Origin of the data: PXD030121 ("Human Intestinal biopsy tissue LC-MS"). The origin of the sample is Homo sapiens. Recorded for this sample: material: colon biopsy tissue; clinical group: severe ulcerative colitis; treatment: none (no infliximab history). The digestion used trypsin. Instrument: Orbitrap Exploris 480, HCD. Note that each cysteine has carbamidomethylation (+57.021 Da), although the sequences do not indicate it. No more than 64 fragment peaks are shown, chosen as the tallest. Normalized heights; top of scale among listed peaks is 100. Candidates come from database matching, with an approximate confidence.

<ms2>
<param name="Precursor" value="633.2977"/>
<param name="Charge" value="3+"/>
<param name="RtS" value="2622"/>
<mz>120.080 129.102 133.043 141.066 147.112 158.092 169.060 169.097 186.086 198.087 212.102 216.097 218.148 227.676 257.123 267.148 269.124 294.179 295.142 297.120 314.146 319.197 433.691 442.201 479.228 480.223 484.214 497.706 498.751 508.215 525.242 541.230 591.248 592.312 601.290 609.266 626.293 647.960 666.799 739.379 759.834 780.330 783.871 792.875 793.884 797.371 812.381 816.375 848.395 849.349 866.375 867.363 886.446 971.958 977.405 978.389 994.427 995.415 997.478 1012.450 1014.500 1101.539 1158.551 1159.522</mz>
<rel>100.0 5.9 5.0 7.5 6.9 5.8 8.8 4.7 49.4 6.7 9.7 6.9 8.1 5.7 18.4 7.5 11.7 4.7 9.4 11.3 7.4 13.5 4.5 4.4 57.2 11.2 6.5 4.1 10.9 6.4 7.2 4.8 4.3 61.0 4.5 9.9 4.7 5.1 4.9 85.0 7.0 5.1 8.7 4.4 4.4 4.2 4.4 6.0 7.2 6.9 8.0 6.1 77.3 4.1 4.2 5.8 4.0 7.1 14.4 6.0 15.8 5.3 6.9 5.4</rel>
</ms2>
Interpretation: ANAGPNTNGSQFFICTAK
Conf.: 0.99
Mods: only the fixed ones
Elemental formula: C81H124N24O27S
Precursor mass error: -4.0 ppm
Share of listed intensity explained: 87%
Bond coverage: 15 of 17
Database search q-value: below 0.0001
Measured neutral mass: 1896.871 Da
Cleavage: one end was not made by the enzyme
Peak annotations:
m/z 120.080: immonium F
m/z 739.379: y6
m/z 886.446: y7
m/z 592.312: y5
m/z 479.228: y4
m/z 186.086: b2
m/z 257.123: b3
m/z 1014.500: y8
m/z 997.478: y8-NH3
m/z 319.197: y3
m/z 269.124: internal GPN
m/z 297.120: b4-NH3
m/z 498.751: y8-H2O++
m/z 609.266: b7-NH3
m/z 212.102: internal PN
m/z 295.142: internal FF
m/z 169.060: b2-NH3
m/z 783.871: y14-H2O++
m/z 218.148: y2
m/z 866.375: b10-H2O
m/z 267.148: internal FF-CO
m/z 314.146: b4
m/z 848.395: y16-NH3++
m/z 525.242: b6
m/z 995.415: b11-NH3
m/z 147.112: y1
m/z 216.097: internal NT
m/z 1158.551: y10
m/z 198.087: internal NT-H2O
m/z 484.214: internal PNTNG
m/z 508.215: b6-NH3
m/z 867.363: b10-NH3
m/z 1012.450: b11
m/z 129.102: y1-H2O
m/z 158.092: a2
m/z 1159.522: b12
m/z 1101.539: y9
m/z 780.330: b9-NH3
m/z 133.043: immonium C(cam)
m/z 626.293: b7
m/z 812.381: y15-H2O++
m/z 792.875: y14++
m/z 994.427: b11-H2O